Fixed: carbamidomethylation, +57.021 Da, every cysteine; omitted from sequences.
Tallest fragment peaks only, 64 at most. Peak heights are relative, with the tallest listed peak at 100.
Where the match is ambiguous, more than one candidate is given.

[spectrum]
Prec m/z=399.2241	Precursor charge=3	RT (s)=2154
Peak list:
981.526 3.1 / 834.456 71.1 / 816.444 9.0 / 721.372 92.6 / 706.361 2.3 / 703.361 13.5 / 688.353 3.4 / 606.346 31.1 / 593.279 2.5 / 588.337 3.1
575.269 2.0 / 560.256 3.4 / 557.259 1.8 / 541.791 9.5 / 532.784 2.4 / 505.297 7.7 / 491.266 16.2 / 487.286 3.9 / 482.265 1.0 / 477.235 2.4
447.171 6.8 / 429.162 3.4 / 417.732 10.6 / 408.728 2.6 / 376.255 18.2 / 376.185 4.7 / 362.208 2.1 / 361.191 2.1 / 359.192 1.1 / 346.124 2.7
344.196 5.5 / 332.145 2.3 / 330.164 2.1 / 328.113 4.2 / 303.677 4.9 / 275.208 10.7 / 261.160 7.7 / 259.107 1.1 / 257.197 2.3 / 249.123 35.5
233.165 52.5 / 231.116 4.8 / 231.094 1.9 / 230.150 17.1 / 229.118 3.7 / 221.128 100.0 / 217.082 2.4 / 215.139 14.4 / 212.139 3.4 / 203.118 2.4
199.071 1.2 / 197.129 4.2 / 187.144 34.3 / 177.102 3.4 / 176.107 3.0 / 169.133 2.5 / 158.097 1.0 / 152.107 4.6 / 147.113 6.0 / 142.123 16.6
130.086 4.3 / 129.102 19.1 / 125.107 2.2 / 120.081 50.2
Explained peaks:
147.113 → y1
275.208 → y2
376.255 → y3
505.297 → y4
606.346 → y5
303.677 → y5 2+
721.372 → y6
361.191 → y6 2+
834.456 → y7
417.732 → y7 2+
981.526 → y8
491.266 → y8 2+
541.791 → y9 2+
215.139 → b2
362.208 → b3
129.102 → y1-H2O
130.086 → y1-NH3
257.197 → y2-H2O
487.286 → y4-H2O
588.337 → y5-H2O
703.361 → y6-H2O
816.444 → y7-H2O
408.728 → y7-H2O 2+
482.265 → y8-H2O 2+
532.784 → y9-H2O 2+
197.129 → b2-H2O
344.196 → b3-H2O
187.144 → a2
199.071 → internal DT-H2O
212.139 → internal TK-H2O
217.082 → internal DT
221.128 → internal TF-CO
229.118 → internal ID
230.150 → internal TK
233.165 → internal FI-CO
249.123 → internal TF
261.160 → internal FI
328.113 → internal DTE-H2O
330.164 → internal IDT
332.145 → internal TET
346.124 → internal DTE
359.192 → internal ETK
376.185 → internal FID
447.171 → internal DTET
477.235 → internal TFID
120.081 → Imm-F
Top hit: ITFIDTETKK
Probability: 0.99
Share of listed intensity explained: 92%; Species: Homo sapiens; Observed mass: 1194.650 Da

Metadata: Species sampled: Homo sapiens. enzyme=trypsin. The fragments were produced by HCD.